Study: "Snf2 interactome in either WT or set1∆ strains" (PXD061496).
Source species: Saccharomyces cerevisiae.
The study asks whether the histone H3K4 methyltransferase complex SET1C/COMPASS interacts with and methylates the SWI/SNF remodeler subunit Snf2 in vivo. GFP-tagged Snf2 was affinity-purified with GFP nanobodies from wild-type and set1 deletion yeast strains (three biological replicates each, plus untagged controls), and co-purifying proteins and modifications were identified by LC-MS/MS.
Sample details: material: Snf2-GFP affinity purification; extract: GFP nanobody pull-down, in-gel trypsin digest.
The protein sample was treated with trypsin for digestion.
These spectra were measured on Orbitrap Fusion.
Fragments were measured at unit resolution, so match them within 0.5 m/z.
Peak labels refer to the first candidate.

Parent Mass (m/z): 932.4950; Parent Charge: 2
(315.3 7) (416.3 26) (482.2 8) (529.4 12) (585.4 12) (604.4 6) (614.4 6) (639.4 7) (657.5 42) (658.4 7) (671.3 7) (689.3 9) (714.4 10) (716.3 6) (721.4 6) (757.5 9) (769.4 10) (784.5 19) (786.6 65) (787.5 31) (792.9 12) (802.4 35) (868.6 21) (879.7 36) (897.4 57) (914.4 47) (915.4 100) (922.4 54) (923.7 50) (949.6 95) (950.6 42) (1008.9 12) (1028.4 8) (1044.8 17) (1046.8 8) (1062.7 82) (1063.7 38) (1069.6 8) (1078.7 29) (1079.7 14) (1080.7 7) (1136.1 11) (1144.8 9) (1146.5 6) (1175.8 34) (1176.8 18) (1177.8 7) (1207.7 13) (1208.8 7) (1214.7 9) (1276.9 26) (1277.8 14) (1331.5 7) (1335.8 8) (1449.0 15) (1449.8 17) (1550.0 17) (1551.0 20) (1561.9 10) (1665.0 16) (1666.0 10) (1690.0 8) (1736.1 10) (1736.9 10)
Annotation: 529.4 y4 | 657.5 y5 | 786.6 y6 | 949.6 y7 | 1062.7 y8 | 1175.8 y9 | 1276.9 y10 | 1449.0 y11 | 1550.0 y12 | 1665.0 y13 | 1736.1 y14 | 868.6 y14²⁺ | 315.3 b3 | 689.3 b6 | 802.4 b7 | 1078.7 b9 | 1207.7 b10 | 604.4 b10²⁺ | 1335.8 b11 | 1561.9 b13 | 1690.0 b14 | 1044.8 y8-H2O | 671.3 b6-H2O | 784.5 b7-H2O | 416.3 b4 or y3 | 923.7 p-H2O²⁺ | 658.4 y5+i | 787.5 y6+i | 950.6 y7+i | 1063.7 y8+i | 1079.7 b9+i | 1176.8 y9+i | 1208.8 b10+i | 1277.8 y10+i | 1551.0 y12+i | 1666.0 y13+i | 1736.9 y14+i
Best candidate: KADTD(+57.02)TLLYEQIIQR
Estimated probability: 0.70